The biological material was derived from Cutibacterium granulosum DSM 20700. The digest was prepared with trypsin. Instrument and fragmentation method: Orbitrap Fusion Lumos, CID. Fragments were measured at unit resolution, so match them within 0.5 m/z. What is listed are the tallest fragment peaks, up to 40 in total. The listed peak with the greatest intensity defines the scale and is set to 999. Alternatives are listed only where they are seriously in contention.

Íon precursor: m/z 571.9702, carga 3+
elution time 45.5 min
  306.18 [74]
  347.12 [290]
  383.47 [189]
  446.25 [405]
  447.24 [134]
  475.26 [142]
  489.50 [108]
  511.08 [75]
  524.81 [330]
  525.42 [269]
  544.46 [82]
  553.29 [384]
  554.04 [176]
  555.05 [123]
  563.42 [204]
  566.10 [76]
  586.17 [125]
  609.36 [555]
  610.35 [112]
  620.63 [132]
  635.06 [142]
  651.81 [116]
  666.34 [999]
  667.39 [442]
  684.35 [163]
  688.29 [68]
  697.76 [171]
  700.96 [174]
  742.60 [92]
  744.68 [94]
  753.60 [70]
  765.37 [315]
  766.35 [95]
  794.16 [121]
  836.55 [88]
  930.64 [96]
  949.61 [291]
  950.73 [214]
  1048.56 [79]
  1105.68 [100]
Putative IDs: {"ALATAGHDVLVGYVDGR": "90%"}
PTMs: none; Intensity explained: 72%; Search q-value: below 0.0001; Measured neutral mass: 1712.889 Da; Residues the ladder does not order: A1-D8, D15-R17
Annotated peaks: 347.12 -> y3 +DGR | 446.25 -> y4 +V | 609.36 -> y5 +Y | 666.34 -> y6 +G | 765.37 -> y7 +V | 383.47 -> y7++ | 489.50 -> y9++ +VL | 836.55 -> b9 | 949.61 -> b10 +L | 475.26 -> b10++ | 1048.56 -> b11 +V | 524.81 -> b11++ | 1105.68 -> b12 +G | 553.29 -> b12++ | 684.35 -> b14++ +YV | 544.46 -> b12-H2O++ | 635.06 -> b13++ or y12-H2O++ | 566.10 -> parent-H2O+++ | 447.24 -> y4 isotope | 610.35 -> y5 isotope | 667.39 -> y6 isotope | 766.35 -> y7 isotope | 950.73 -> b10 isotope